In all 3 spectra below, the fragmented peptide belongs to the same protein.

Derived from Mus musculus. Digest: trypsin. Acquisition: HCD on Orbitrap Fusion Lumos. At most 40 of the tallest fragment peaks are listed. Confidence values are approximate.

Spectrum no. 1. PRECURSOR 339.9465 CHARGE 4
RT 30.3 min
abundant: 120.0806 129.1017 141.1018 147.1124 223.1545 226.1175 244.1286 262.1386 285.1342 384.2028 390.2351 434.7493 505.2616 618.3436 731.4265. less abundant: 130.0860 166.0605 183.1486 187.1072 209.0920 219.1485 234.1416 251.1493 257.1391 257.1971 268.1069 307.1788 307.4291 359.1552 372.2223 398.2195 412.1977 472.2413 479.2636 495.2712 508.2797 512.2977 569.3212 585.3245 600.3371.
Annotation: 120.0806 (imm F), 129.1017 (y1-H2O), 130.0860 (y1-NH3), 147.1124 (y1), 187.1072 (y3-NH3 2+), 223.1545 (internal HI-CO), 244.1286 (y2-H2O), 251.1493 (internal HI), 257.1391 (internal FH-CO), 262.1386 (y2), 285.1342 (internal FH), 359.1552 (internal DKD), 372.2223 (y3-H2O), 384.2028 (internal VFH), 390.2351 (y3), 398.2195 (internal FHI), 434.7493 (y7 2+), 472.2413 (internal LDKD), 479.2636 (internal HILD), 505.2616 (y4), 508.2797 (y8 2+), 600.3371 (y5-H2O), 618.3436 (y5), 731.4265 (y6)
Top hit: K(gg)VFHILDKDK, almost certain

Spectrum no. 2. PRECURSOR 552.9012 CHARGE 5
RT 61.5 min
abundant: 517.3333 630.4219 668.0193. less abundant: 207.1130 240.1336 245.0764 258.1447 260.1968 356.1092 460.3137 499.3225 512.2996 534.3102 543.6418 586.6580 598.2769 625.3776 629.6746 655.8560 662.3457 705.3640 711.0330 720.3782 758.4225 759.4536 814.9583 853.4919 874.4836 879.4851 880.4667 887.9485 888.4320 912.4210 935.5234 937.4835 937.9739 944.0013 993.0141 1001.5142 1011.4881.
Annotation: 240.1336 (internal LGS-H2O), 245.0764 (internal ED), 258.1447 (internal LGS), 260.1968 (y2), 460.3137 (y4), 499.3225 (y5-H2O), 512.2996 (b4), 517.3333 (y5), 543.6418 (b14 3+), 586.6580 (b15 3+), 625.3776 (b5), 629.6746 (b16 3+), 630.4219 (y6), 668.0193 (b17 3+), 711.0330 (b18 3+), 758.4225 (b13 2+), 759.4536 (y7), 814.9583 (b14 2+), 853.4919 (b7), 874.4836 (y8), 879.4851 (b15 2+), 944.0013 (b16 2+), 993.0141 (b17-NH3 2+), 1001.5142 (b17 2+)
Top hit: KVFHILDKDKSGFIEEDELGSILK, almost certain

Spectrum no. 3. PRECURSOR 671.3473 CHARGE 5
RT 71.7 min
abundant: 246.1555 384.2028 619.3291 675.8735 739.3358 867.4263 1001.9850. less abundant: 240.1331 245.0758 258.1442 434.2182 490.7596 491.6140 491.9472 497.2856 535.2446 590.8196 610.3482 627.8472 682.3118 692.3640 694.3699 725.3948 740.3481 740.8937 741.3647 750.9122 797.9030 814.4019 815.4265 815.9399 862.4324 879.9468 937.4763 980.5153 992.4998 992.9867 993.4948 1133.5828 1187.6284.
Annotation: 240.1331 (internal LGS-H2O), 245.0758 (internal ED), 246.1555 (y2), 258.1442 (internal LGS), 384.2028 (b3), 434.2182 (y8 2+), 490.7596 (y9 2+), 497.2856 (b4), 535.2446 (y5), 590.8196 (y11 2+), 619.3291 (y12 2+), 675.8735 (y13 2+), 682.3118 (y6), 694.3699 (b12 2+), 725.3948 (b6), 739.3358 (y7), 750.9122 (b13 2+), 797.9030 (y15 2+), 815.4265 (b14 2+), 862.4324 (y16 2+), 867.4263 (y8), 879.9468 (b15 2+), 937.4763 (b16 2+), 980.5153 (y9), 992.9867 (b17-H2O 2+), 993.4948 (b17-H2O 2+ isotope), 1001.9850 (b17 2+)
Top hit: VFHILDKDKSGFIEEDELGSILKGFSSDAR, almost certain

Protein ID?
Parvalbumin alpha (Pvalb, P32848).

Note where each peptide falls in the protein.
KVFHILDKDK (46-55), KVFHILDKDKSGFIEEDELGSILK (46-69), VFHILDKDKSGFIEEDELGSILKGFSSDAR (47-76).

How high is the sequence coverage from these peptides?
Residues covered: 31; residues in the protein: 110; coverage: 28%.